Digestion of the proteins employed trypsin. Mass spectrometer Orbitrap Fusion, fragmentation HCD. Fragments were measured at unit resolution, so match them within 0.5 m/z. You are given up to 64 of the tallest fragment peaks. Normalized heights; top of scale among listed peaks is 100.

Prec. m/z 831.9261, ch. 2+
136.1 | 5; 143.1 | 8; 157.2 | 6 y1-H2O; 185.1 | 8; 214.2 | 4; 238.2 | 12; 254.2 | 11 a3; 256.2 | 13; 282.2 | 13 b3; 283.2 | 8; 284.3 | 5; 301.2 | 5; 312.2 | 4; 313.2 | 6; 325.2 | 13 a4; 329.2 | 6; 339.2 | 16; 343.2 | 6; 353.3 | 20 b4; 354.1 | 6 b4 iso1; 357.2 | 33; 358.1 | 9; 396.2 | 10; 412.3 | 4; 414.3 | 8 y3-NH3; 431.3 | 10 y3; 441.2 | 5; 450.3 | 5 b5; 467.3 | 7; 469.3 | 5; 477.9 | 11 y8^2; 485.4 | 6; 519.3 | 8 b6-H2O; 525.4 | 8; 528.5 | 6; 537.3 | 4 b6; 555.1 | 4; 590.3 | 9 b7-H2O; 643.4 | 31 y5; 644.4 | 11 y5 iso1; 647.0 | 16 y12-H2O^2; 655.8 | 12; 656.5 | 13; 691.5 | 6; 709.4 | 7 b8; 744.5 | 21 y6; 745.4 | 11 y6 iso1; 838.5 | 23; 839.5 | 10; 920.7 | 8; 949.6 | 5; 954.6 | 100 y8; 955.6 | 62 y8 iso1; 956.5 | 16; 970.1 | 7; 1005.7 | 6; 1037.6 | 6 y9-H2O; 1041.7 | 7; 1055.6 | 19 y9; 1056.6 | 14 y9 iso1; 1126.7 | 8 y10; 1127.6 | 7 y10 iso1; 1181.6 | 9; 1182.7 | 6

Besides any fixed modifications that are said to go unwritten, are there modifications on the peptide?
Yes, this peptide has cyclisation to pyroglutamate on the N-terminus.

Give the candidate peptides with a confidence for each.
  [Gln->pyro-Glu]-QGIAPSATPITPDQQR - near certain

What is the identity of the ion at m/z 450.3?
The signal at m/z 450.3 corresponds to b5, namely the first 5 residues (QGIAP), charge 1+.

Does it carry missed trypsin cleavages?
Zero.

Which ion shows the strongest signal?
At m/z 954.6 the ion is y8, which denotes the last 8 residues (PITPDQQR), charge 1+.

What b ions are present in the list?
b3, b4, b5, b6 and b8.